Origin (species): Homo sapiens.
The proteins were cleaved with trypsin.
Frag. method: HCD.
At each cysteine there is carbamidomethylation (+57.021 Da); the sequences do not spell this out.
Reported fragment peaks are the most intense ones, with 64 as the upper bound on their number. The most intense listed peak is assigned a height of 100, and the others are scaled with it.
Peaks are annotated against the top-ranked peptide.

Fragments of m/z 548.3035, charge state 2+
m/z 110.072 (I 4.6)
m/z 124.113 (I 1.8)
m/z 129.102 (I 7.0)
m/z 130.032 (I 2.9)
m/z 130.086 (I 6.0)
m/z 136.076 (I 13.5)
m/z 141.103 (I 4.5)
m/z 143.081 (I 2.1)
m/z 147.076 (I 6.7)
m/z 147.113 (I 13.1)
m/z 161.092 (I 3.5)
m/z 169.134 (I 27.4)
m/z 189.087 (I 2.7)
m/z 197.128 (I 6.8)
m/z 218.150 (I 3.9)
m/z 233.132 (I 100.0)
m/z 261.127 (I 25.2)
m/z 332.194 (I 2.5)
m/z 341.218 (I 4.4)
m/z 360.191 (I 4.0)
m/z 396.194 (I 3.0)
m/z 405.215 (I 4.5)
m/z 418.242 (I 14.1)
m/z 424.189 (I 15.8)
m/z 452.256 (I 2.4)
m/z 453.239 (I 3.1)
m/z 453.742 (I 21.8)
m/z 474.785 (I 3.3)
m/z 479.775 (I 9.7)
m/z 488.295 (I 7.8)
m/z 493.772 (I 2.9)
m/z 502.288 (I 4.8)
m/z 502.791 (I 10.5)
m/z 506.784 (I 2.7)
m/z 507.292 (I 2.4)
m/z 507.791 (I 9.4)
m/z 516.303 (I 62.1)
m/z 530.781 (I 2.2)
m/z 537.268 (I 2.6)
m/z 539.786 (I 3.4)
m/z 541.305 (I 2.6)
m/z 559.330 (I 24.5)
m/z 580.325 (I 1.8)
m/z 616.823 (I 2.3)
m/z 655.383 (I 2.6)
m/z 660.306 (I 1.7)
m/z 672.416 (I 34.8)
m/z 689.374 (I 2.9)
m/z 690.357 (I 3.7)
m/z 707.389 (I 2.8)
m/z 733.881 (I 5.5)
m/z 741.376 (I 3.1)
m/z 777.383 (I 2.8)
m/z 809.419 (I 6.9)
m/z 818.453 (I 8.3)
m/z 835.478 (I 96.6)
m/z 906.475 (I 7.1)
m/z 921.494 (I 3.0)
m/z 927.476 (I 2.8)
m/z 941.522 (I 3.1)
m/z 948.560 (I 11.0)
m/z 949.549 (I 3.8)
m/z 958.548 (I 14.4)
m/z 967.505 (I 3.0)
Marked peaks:
- y1-H2O, 129.10
- y1-NH3, 130.09
- imm Y, 136.08
- y1, 147.11
- b2-CH4SO, 197.13
- y2, 218.15
- a2, 233.13
- b2, 261.13
- y3, 332.19
- b3-CH4SO, 360.19
- a3, 396.19
- y7^2, 418.24
- b3, 424.19
- y8^2, 474.79
- y4, 488.30
- prec-CH4SO^2, 516.30
- prec-NH3^2, 539.79
- y5, 559.33
- y6-NH3, 655.38
- y6, 672.42
- y7-NH3, 818.45
- y7, 835.48
- y8, 948.56
Sequence: M[+15.9949]IYLARNAK 0.99
Modified residues: oxidation on M1 | Precursor error: +1.6 ppm | Intensity explained: 69% | Bond coverage: 8 of 8 | Protein: Sulfotransferase 1B1 (SULT1B1, O43704) | Measured neutral mass: 1094.592 Da